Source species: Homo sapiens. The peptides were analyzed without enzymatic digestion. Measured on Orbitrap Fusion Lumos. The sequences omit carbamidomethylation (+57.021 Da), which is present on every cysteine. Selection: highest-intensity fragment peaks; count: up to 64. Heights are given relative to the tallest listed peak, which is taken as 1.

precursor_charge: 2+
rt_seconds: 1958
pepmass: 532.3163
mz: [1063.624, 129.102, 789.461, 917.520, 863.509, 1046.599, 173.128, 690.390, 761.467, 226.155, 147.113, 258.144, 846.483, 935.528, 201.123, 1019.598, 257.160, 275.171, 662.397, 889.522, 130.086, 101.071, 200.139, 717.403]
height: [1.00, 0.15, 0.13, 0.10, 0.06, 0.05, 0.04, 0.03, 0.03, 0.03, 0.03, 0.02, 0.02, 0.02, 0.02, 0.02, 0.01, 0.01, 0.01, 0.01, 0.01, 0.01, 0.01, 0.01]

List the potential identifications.
TVYRGLVQK
Confidence in the match: 99%
Alternative assignments: none

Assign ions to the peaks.
101.07 [imm(Q)]; 129.10 [y1-H2O]; 130.09 [y1-NH3]; 147.11 [y1]; 173.13 [a2]; 201.12 [b2]; 257.16 [y2-H2O]; 258.14 [y2-NH3]; 275.17 [y2]; 662.40 [a6]; 690.39 [b6]; 761.47 [a7]; 789.46 [b7]; 846.48 [y7-NH3]; 863.51 [y7]; 889.52 [a8]; 917.52 [b8]; 1063.62 [parent]